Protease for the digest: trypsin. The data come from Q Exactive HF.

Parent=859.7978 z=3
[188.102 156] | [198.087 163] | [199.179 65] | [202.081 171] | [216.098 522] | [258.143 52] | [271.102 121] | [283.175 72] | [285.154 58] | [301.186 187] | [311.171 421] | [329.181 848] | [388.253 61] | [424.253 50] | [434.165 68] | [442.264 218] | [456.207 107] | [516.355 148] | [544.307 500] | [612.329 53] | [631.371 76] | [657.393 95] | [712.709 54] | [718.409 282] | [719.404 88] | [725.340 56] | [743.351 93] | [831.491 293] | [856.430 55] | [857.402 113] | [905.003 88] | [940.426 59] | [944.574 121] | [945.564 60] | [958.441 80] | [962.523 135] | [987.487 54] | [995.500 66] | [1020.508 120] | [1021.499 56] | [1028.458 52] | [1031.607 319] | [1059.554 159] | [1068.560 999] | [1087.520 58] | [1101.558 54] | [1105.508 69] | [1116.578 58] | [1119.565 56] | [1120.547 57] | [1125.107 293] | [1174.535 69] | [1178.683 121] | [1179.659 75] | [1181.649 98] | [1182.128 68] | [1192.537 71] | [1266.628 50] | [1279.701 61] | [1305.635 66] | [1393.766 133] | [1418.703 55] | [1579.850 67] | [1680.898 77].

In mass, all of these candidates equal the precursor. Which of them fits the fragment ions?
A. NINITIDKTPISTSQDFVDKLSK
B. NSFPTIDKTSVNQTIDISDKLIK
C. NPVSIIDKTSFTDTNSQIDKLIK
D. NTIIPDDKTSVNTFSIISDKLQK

(D)
For the b and y ions, the match counts are 0 for A, 1 for B, 3 for C and 20 for D.

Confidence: 0.99
Fragment assignments:
m/z 188.102: a2
m/z 198.087: b2-H2O
m/z 216.098: b2
m/z 258.143: y2-NH3
m/z 301.186: a3
m/z 311.171: b3-H2O
m/z 329.181: b3
m/z 388.253: y3
m/z 424.253: b4-H2O
m/z 442.264: b4
m/z 456.207: internal PDDK
m/z 516.355: y4
m/z 631.371: y5
m/z 718.409: y6
m/z 831.491: y7
m/z 905.003: y16^2
m/z 944.574: y8
m/z 962.523: y17^2
m/z 1031.607: y9
m/z 1059.554: y19-H2O^2
m/z 1068.560: y19^2
m/z 1116.578: y20-NH3^2
m/z 1125.107: y20^2
m/z 1178.683: y10
m/z 1181.649: y21^2
m/z 1279.701: y11
m/z 1393.766: y12
m/z 1579.850: y14
m/z 1680.898: y15